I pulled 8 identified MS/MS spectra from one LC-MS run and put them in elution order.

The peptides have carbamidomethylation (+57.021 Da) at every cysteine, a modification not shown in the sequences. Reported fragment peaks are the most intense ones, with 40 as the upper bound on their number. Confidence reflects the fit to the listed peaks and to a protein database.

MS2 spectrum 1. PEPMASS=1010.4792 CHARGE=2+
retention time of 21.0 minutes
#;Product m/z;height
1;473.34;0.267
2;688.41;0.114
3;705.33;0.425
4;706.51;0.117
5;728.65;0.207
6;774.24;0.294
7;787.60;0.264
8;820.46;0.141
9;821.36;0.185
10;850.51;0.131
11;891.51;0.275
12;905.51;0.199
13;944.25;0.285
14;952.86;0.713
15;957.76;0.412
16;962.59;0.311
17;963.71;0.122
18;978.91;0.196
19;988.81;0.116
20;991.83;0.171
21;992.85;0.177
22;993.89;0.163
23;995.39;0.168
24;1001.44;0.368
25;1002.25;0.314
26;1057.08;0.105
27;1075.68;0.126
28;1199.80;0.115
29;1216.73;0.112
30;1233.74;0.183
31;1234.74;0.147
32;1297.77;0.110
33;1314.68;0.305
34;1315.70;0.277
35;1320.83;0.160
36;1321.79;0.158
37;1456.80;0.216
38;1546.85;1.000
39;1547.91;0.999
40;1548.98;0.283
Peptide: DKNDPESGTLAADQTETVK as its M+1 isotope [almost certain]
Theoretical neutral mass: 2017.9440 Da | Bonds covered: 9 of 18 | Order not fixed by the main ion series: K2-D4, P5-E6, G8-T9, Q14-K19
Ion assignments:
mz,ion
473.34,b4
688.41,y6-NH3
705.33,y6
706.51,y6 13C
774.24,y15^2
820.46,y7
891.51,y8
952.86,y18^2
962.59,y9
963.71,y9 13C
1001.44,precursor-H2O^2
1075.68,y10
1216.73,y12-NH3
1233.74,y12
1234.74,y12 13C
1314.68,b13
1315.70,b13 13C
1320.83,y13
1321.79,y13 13C
1546.85,y15
1547.91,y15 13C

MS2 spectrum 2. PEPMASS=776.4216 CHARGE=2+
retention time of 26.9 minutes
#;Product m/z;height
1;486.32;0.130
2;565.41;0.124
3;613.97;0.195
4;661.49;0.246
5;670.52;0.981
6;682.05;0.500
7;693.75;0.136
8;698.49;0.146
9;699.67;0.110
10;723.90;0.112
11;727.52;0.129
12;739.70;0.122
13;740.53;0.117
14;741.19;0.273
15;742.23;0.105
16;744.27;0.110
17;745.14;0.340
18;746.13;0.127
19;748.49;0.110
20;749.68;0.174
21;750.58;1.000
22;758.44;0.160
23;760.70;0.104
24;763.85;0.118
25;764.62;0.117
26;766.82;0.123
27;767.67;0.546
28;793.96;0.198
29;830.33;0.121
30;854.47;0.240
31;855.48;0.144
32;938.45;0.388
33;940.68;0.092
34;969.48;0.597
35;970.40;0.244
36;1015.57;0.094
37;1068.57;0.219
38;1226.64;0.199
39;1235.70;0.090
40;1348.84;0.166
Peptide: VIIGTVN(deam)GDLHDIGK [almost certain]
Theoretical neutral mass: 1550.8304 Da | Bonds covered: 7 of 14 | Order not fixed by the main ion series: V1-I2, G4-T5, G8-D12, G14-K15
Ion assignments:
mz,ion
565.41,b6-H2O
613.97,y12^2
661.49,y13-H2O^2
670.52,y13^2
698.49,b7
767.67,precursor-H2O^2
854.47,y8
855.48,y8 13C
969.48,y9
970.40,y9 13C
1068.57,y10
1226.64,y12
1235.70,b12
1348.84,b13

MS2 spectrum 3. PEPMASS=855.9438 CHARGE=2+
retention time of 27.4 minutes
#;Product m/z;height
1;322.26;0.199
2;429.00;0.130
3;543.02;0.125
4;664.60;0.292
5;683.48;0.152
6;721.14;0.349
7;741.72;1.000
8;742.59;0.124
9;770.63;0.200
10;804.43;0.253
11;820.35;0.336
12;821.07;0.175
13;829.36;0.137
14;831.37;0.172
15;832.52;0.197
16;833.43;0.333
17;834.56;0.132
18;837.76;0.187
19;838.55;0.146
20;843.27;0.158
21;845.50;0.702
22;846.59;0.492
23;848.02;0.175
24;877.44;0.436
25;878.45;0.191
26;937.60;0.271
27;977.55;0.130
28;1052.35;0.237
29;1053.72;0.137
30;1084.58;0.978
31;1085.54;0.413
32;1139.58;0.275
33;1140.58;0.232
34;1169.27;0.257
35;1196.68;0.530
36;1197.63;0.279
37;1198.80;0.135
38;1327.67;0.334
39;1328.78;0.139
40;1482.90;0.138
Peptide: VAVIMGSDSDFDVVKK as its M+1 isotope [highly likely]
Theoretical neutral mass: 1708.8706 Da | Bonds covered: 7 of 15 | Taxon: Eubacterium limosum | Order not fixed by the main ion series: V1-A2, S9-K16
Ion assignments:
mz,ion
664.60,y12^2
721.14,y13^2
770.63,y14^2
832.52,y7-H2O or a9
937.60,y8
1052.35,y9
1139.58,y10
1140.58,y10 13C
1196.68,y11
1197.63,y11 13C
1327.67,y12
1328.78,y12 13C

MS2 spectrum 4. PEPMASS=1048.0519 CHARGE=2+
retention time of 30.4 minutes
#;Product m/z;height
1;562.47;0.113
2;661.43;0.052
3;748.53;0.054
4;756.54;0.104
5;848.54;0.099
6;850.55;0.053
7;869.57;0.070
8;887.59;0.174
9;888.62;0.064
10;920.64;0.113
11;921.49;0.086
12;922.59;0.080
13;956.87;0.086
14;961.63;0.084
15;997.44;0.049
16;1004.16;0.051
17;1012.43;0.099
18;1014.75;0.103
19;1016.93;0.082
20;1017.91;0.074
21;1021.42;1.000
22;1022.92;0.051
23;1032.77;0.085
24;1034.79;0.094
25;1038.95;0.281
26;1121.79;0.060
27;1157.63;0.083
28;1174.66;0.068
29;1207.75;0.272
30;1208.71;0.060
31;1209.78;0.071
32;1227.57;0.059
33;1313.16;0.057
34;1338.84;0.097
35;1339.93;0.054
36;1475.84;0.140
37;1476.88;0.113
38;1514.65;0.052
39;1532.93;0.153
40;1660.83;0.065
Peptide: LATLYGHMSSIATSVGATVSK as its M+1 isotope [almost certain]
Theoretical neutral mass: 2093.0827 Da | Bonds covered: 8 of 20 | Order not fixed by the main ion series: L1-L4, Y5-G6, S9-I11, A12-T13, V15-A17, T18-K21
Ion assignments:
mz,ion
562.47,y6 or b5
661.43,y7
748.53,y8
756.54,b7
848.54,y17^2
869.57,b8-H2O
887.59,b8
888.62,b8 13C
920.64,y10
1038.95,precursor-H2O^2
1174.66,b11
1207.75,y13
1208.71,y13 13C
1338.84,y14
1339.93,y14 13C
1475.84,y15
1476.88,y15 13C
1532.93,y16 or b15
1660.83,b17

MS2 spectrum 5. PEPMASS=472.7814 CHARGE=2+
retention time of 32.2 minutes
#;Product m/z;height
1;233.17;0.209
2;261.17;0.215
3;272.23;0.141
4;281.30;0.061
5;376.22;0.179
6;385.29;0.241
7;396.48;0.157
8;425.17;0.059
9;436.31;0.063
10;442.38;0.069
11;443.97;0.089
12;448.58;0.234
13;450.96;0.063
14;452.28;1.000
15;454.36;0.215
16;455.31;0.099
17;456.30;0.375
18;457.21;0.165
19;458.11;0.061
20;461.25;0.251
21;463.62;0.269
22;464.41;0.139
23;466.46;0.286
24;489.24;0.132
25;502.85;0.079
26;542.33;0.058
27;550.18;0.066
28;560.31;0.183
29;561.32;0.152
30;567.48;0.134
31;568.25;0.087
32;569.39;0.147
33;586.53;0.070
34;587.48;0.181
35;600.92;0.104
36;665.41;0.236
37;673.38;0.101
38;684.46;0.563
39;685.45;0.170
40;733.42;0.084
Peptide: LFN(deam)IALPR [almost certain]
Theoretical neutral mass: 943.5491 Da | Bonds covered: 5 of 7 | Taxon: Eubacterium limosum | Order not fixed by the main ion series: L1-F2, P7-R8
Ion assignments:
mz,ion
233.17,a2
261.17,b2
272.23,y2
376.22,b3
385.29,y3
456.30,y4
461.25,a4
489.24,b4
542.33,b5-H2O
560.31,b5
569.39,y5
673.38,b6
684.46,y6
685.45,y6 13C

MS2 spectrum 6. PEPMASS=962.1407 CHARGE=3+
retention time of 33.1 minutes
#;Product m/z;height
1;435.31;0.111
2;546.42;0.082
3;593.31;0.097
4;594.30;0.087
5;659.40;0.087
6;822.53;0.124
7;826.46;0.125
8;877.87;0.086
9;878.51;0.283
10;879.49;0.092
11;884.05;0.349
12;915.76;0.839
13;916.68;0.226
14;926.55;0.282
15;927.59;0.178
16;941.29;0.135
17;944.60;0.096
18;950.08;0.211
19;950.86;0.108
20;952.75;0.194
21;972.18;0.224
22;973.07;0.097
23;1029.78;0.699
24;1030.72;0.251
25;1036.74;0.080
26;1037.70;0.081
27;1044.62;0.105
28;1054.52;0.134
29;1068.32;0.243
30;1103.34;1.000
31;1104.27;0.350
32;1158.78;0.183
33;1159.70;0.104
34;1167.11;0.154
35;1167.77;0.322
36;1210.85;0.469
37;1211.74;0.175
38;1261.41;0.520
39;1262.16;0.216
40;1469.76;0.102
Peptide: AYQTSQFDLPICTGGVVDIEVEGEKK as its M+1 isotope [highly likely]
Theoretical neutral mass: 2882.4008 Da | Bonds covered: 8 of 25 | Taxon: Eubacterium limosum | Order not fixed by the main ion series: A1-Y2, P10-K26
Ion assignments:
mz,ion
826.46,b7
884.05,y24^3
915.76,y17^2
941.29,b8
972.18,y18^2
1029.78,y19^2
1036.74,b9-H2O
1054.52,b9
1103.34,y20^2
1167.11,y21^2
1210.85,y22^2
1261.41,y23^2

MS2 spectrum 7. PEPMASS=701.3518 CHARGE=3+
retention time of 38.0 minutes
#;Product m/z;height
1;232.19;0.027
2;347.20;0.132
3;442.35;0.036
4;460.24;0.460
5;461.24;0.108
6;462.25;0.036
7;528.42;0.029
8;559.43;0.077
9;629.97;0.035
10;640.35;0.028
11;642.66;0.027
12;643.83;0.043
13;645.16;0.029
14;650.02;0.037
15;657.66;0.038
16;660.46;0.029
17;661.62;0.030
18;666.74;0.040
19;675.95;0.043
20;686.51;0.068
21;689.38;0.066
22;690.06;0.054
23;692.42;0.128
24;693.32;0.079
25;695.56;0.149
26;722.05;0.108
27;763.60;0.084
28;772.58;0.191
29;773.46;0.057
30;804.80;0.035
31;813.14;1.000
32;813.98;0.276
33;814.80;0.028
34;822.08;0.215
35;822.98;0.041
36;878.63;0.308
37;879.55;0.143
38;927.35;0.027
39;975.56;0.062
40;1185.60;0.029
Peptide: VPNIDQFIEEEGATVLN(deam)GR [highly likely]
Theoretical neutral mass: 2101.0328 Da | Bonds covered: 8 of 18 | Order not fixed by the main ion series: V1-F7, I8-E10, E11-G12, G18-R19
Ion assignments:
mz,ion
232.19,y2
347.20,y3
442.35,y4-H2O
460.24,y4
461.24,y4 13C
559.43,y5
645.16,y12^2
660.46,y6
686.51,b12^2
695.56,precursor-H2O^3
722.05,b13^2
763.60,b14-H2O^2
772.58,b14^2
813.14,b15-H2O^2
822.08,b15^2
878.63,b16^2
1185.60,b10

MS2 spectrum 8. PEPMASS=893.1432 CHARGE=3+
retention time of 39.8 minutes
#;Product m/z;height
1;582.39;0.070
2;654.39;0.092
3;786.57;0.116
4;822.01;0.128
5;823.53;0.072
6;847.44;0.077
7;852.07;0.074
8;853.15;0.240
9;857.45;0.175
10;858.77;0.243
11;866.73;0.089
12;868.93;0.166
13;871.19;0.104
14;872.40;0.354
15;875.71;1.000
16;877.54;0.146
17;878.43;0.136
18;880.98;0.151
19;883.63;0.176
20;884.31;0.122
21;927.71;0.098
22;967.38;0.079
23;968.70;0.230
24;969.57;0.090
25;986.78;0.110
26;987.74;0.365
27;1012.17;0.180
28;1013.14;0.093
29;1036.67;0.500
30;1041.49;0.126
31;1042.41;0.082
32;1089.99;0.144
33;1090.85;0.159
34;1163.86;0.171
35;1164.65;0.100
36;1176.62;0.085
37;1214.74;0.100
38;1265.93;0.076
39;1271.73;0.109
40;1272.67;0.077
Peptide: AAAHFGVPDALELLGDLYLQGHAGLK as its M+1 isotope [highly likely]
Theoretical neutral mass: 2675.4071 Da | Bonds covered: 9 of 25 | Order not fixed by the main ion series: F5-V7, P8-L14, D16-L17, L19-Q20, G21-L25
Ion assignments:
mz,ion
582.39,y6
654.39,b7
822.01,y23^3
823.53,y8
927.71,b18^2
968.70,y9-H2O
969.57,y9-H2O 13C
986.78,y9
1012.17,y19^2
1163.86,y22^2
1214.74,y11
1265.93,b25^2
1271.73,y12
1272.67,y12 13C

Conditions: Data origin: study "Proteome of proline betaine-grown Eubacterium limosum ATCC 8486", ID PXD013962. The sample originates from Eubacterium limosum. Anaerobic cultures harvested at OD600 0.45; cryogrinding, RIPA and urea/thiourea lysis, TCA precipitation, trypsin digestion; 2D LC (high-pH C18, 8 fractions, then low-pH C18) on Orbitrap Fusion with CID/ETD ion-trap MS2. Sample details: strain: ATCC 8486; material: cells; medium: defined medium with 50 mM proline betaine; treatment: growth substrate proline betaine. The protein sample was treated with trypsin for digestion. Instrument | Orbitrap Fusion. Fragment masses are of low resolution, good to about 0.5 m/z.